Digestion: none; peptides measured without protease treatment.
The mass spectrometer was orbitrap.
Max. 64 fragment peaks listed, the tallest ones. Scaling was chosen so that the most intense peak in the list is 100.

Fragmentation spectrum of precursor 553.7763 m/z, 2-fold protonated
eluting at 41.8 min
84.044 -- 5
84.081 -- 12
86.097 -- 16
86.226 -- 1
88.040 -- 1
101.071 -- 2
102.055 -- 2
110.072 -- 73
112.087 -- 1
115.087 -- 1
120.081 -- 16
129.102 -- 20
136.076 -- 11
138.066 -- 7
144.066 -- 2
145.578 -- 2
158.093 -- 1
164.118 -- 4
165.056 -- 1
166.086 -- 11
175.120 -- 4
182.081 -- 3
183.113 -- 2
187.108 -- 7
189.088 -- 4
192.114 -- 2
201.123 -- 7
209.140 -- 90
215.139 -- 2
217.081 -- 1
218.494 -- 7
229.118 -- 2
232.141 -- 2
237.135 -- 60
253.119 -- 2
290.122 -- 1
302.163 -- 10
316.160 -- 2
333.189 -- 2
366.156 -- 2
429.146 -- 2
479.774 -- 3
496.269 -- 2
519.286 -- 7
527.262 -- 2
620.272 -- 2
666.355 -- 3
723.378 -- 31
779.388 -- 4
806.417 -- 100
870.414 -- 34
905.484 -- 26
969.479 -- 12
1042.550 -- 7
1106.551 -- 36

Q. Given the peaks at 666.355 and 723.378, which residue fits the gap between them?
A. Spacing 57.023 -> glycine (G), residue mass 57.021.

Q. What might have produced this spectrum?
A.
* HVM[Oxidation]GFSVTGR (prob. 99%)

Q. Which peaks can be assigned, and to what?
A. imm(H) = 110.072, imm(R-NH3) = 112.087, imm(F) = 120.081, y1-NH3 = 158.093, y1 = 175.120, VT-H2O internal = 183.113, SV internal = 187.108, VT internal = 201.123, a2 = 209.140, y2 = 232.141, b2 = 237.135, y3-NH3 = 316.160, y3 = 333.189, b3-H2O = 366.156, y5 = 519.286, y6 = 666.355, y7 = 723.378, y8-CH4SO = 806.417, y8 = 870.414, y9-CH4SO = 905.484, y9 = 969.479

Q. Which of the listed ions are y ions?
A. y1, y2, y3, y5, y6, y7, y8 and y9.

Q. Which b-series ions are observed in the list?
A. b2.

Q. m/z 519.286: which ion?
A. The ion at m/z 519.286 is y5, corresponding to the last 5 residues (SVTGR), charge 1+.